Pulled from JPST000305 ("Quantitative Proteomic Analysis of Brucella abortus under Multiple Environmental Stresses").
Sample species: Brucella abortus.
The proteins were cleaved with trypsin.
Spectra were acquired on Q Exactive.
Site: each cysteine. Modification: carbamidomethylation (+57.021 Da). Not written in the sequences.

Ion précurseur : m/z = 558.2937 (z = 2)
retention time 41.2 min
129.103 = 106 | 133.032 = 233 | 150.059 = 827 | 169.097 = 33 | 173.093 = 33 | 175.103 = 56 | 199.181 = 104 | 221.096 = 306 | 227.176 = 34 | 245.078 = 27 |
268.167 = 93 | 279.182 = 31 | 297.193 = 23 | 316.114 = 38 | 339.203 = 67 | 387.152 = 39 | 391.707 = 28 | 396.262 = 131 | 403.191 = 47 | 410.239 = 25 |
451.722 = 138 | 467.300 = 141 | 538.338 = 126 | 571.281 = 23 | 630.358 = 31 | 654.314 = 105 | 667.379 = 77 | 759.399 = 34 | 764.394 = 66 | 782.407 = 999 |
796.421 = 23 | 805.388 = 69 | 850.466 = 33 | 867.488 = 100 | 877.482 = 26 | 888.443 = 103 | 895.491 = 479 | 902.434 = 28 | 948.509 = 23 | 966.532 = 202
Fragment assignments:
150.059	y1
169.097	int(PA)
221.096	y2
245.078	int(ED)
268.167	int(PAV)
279.182	b3-H2O
297.193	b3
316.114	int(AED)
339.203	int(PAVA)
387.152	int(AAED)
391.707	b8++
396.262	b4
410.239	int(PAVAA)
467.300	b5
538.338	b6
667.379	b7
764.394	b8-H2O
782.407	b8
877.482	b9-H2O
895.491	b9
948.509	b10-H2O
966.532	b10
Proposed peptides:
* KPAVAAEDLAM	99%
Precursor mass error: +3.2 ppm | Bond coverage: 8 of 10 | Species: Brucella abortus | Measured neutral mass: 1114.573 Da | Termini: one end was not made by the enzyme